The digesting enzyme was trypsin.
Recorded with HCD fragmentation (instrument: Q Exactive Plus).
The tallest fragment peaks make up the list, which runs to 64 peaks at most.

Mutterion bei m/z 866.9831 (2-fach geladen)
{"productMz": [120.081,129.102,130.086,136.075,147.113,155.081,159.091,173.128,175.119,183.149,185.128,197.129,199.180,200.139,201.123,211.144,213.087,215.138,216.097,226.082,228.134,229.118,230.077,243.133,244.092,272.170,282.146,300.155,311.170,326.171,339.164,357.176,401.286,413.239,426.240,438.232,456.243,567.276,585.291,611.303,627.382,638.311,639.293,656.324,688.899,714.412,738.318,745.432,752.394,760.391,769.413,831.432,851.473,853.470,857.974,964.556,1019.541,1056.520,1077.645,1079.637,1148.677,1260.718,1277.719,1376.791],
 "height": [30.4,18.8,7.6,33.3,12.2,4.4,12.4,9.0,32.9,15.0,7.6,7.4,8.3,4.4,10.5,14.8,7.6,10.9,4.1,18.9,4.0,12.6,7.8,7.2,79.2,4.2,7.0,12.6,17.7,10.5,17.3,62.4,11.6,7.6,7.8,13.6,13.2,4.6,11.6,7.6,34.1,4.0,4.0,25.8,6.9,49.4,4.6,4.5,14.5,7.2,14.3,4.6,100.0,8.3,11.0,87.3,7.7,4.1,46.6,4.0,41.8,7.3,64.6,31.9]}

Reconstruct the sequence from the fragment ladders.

Given a precursor m/z of 866.9831 and a charge of 2+, the neutral mass equals 1731.952 Da.

The y series goes from the C-terminus, and its starting value is water plus a proton (19.018):
y1 175.119: +156.101 = R
y3 401.286: +226.167 = possibly L/I + L/I
y5 627.382: +226.096 = perhaps E + P (order unknown)
y6 714.412: +87.030 = S
y7 851.473: +137.061 = H
y8 964.556: +113.083 = L/I
y9 1077.645: +113.089 = L/I
y10 1148.677: +71.032 = A
y11 1277.719: +129.042 = E
y12 1376.791: +99.072 = V
Between the last y ion and the whole peptide (MH+): 356.17 = a gap, left open

b ions in order from the N-terminus, measured from a proton (1.007):
b2 244.092: +243.085 = perhaps D + Q, or E + N, or G + W (order unknown)
b3 357.176: +113.084 = L/I
b4 456.243: +99.067 = V
b5 585.291: +129.048 = E
b6 656.324: +71.033 = A
b7 769.413: +113.089 = L/I
b9 1019.541: +250.128 = perhaps H + L/I (order unknown)

Sequence with mass gaps: <243.085>LVEALLHS<226.096><226.167>R. L = Leu or Ile.

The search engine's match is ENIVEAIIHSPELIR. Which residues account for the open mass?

243.085 = EN (calculated 243.086)
226.096 = PE (calculated 226.095)
226.167 = LI (calculated 226.168)
Total: 1731.952 Da calculated, 1731.952 Da from the precursor.

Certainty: 99%
Peak identities:
y1: 175.119
internal AI: 185.128
internal NI-CO: 200.139
internal VE-CO: 201.123
internal EL-CO: 215.138
a2: 216.097
b2-H2O: 226.082
internal NI: 228.134
internal VE: 229.118
internal EL: 243.133
b2: 244.092
internal VEA-H2O: 282.146
internal VEA: 300.155
b3-H2O: 339.164
b3: 357.176
y3: 401.286
internal IVEA: 413.239
y7++: 426.240
b4-H2O: 438.232
b4: 456.243
b5-H2O: 567.276
b5: 585.291
y5: 627.382
b6-H2O: 638.311
b6-NH3: 639.293
b6: 656.324
y12++: 688.899
y6: 714.412
y13++: 745.432
b7: 769.413
y7: 851.473
p-H2O++: 857.974
y8: 964.556
b9: 1019.541
y9: 1077.645
y10: 1148.677
y11: 1277.719
y12: 1376.791